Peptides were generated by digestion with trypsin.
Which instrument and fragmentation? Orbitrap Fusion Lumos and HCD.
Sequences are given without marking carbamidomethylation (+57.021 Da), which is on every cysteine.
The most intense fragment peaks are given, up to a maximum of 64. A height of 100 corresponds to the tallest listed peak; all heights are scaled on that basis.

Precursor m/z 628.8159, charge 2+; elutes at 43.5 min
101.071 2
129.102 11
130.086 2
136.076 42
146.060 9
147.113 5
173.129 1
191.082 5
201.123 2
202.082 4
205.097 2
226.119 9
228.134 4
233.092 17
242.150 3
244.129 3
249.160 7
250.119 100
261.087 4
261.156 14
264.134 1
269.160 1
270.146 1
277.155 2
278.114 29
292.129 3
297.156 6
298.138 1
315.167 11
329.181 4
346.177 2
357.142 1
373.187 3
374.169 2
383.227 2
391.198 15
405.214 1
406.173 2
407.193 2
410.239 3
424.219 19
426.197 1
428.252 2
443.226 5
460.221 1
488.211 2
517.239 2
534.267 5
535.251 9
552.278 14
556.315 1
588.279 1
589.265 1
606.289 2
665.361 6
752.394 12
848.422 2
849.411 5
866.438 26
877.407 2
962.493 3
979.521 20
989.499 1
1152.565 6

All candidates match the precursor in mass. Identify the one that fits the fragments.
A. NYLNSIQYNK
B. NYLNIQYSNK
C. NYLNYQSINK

Pick A, NYLNSIQYNK.

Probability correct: 99%
Assignments: 101.071 immonium Q, 129.102 y1-18, 130.086 y1-17, 136.076 immonium Y, 147.113 y1, 173.129 int SI-28, 201.123 int SI, 202.082 int NS, 228.134 int LN, 242.150 int IQ, 244.129 y2-17, 249.160 int YL-28, 250.119 a2, 261.087 b2-17, 261.156 y2, 264.134 int QY-28, 277.155 int YL, 278.114 b2, 292.129 int QY, 297.156 int LNS-18, 315.167 int LNS, 329.181 int SIQ, 373.187 b3-18, 374.169 b3-17, 391.198 b3, 405.214 int IQY, 406.173 int QYN, 407.193 y3-17, 424.219 y3, 428.252 int LNSI, 443.226 int NSIQ, 488.211 b4-17, 534.267 y4-18, 535.251 y4-17, 552.278 y4, 665.361 y5, 752.394 y6, 848.422 y7-18, 849.411 y7-17, 866.438 y7, 962.493 y8-17, 979.521 y8